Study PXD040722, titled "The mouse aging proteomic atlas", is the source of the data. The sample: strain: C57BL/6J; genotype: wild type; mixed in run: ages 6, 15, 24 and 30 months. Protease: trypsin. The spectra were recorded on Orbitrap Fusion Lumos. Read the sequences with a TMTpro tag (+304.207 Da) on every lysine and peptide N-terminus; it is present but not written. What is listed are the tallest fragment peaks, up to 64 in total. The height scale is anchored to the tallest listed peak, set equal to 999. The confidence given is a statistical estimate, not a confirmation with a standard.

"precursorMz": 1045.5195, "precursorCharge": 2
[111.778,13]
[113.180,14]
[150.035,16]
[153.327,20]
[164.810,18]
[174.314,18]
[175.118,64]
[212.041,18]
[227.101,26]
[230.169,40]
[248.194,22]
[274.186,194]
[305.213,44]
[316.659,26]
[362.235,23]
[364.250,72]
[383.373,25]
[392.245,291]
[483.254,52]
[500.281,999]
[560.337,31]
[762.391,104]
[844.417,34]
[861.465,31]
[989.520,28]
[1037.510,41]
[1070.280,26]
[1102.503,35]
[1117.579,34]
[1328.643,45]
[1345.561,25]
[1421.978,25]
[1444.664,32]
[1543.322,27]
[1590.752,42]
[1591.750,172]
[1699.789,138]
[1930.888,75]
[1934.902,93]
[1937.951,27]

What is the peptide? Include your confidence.
#1 SPASDVQQETGADPEVR, 99%

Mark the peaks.
mz,ion
175.12,y1
227.10,int. PE
274.19,y2
305.21,whole tag
364.25,a1
392.25,b1
483.25,y4-17
500.28,y4
560.34,b3
762.39,b5
844.42,y8
861.47,b6
989.52,b7
1117.58,b8
1328.64,y12
1590.75,b13

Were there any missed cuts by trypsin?
Count: 0.

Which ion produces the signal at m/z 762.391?
At m/z 762.391 the ion is b5, which denotes the first 5 residues (SPASD), charge 1+.

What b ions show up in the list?
b1, b3, b5, b6, b7, b8 and b13.

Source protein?
Unconventional myosin-XVIIIa (Myo18a, A0A4Y5WWJ7), residues 262 to 278.